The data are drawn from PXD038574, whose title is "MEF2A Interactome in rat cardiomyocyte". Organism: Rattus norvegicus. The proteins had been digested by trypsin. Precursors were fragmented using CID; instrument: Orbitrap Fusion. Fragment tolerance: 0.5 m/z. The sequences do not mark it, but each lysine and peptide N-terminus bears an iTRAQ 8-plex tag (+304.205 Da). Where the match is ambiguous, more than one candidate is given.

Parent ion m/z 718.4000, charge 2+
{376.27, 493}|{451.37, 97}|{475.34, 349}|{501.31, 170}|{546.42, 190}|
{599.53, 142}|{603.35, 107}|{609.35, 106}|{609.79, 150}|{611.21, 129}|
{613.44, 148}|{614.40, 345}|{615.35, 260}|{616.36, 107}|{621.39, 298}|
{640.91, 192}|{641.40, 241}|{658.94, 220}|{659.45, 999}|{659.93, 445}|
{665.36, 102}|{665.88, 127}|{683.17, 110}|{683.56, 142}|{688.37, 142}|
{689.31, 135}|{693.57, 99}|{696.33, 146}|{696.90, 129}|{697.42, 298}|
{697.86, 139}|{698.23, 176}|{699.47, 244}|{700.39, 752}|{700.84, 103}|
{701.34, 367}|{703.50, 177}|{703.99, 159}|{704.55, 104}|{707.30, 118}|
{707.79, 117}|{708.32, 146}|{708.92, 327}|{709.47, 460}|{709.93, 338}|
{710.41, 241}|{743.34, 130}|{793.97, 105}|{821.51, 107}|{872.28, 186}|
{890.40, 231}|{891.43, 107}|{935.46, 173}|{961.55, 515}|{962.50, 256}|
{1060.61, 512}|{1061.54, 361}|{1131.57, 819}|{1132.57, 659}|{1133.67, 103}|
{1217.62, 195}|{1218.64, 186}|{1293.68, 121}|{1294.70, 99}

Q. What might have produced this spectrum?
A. AVAFQNPQTR
Posterior probability: 0.99
Other candidates: none found

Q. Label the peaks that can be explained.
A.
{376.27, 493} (b_1)|{451.37, 97} (n/a)|{475.34, 349} (b_2)|{501.31, 170} (y_4)|{546.42, 190} (b_3)|
{599.53, 142} (n/a)|{603.35, 107} (n/a)|{609.35, 106} (n/a)|{609.79, 150} (n/a)|{611.21, 129} (n/a)|
{613.44, 148} (n/a)|{614.40, 345} (n/a)|{615.35, 260} (y_5)|{616.36, 107} (y_5 M+1)|{621.39, 298} (n/a)|
{640.91, 192} (n/a)|{641.40, 241} (n/a)|{658.94, 220} (n/a)|{659.45, 999} (n/a)|{659.93, 445} (n/a)|
{665.36, 102} (a_4)|{665.88, 127} (n/a)|{683.17, 110} (n/a)|{683.56, 142} (n/a)|{688.37, 142} (n/a)|
{689.31, 135} (n/a)|{693.57, 99} (b_4)|{696.33, 146} (n/a)|{696.90, 129} (n/a)|{697.42, 298} (n/a)|
{697.86, 139} (n/a)|{698.23, 176} (n/a)|{699.47, 244} (n/a)|{700.39, 752} (n/a)|{700.84, 103} (n/a)|
{701.34, 367} (n/a)|{703.50, 177} (n/a)|{703.99, 159} (n/a)|{704.55, 104} (n/a)|{707.30, 118} (n/a)|
{707.79, 117} (n/a)|{708.32, 146} (n/a)|{708.92, 327} (n/a)|{709.47, 460} (parent-18^2)|{709.93, 338} (n/a)|
{710.41, 241} (n/a)|{743.34, 130} (y_6)|{793.97, 105} (n/a)|{821.51, 107} (b_5)|{872.28, 186} (n/a)|
{890.40, 231} (y_7)|{891.43, 107} (y_7 M+1)|{935.46, 173} (b_6)|{961.55, 515} (y_8)|{962.50, 256} (y_8 M+1)|
{1060.61, 512} (y_9)|{1061.54, 361} (y_9 M+1)|{1131.57, 819} (n/a)|{1132.57, 659} (n/a)|{1133.67, 103} (n/a)|
{1217.62, 195} (n/a)|{1218.64, 186} (n/a)|{1293.68, 121} (n/a)|{1294.70, 99} (n/a)

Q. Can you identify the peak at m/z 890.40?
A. You are looking at y_7 at m/z 890.40, which corresponds to the last 7 residues (FQNPQTR), charge 1+.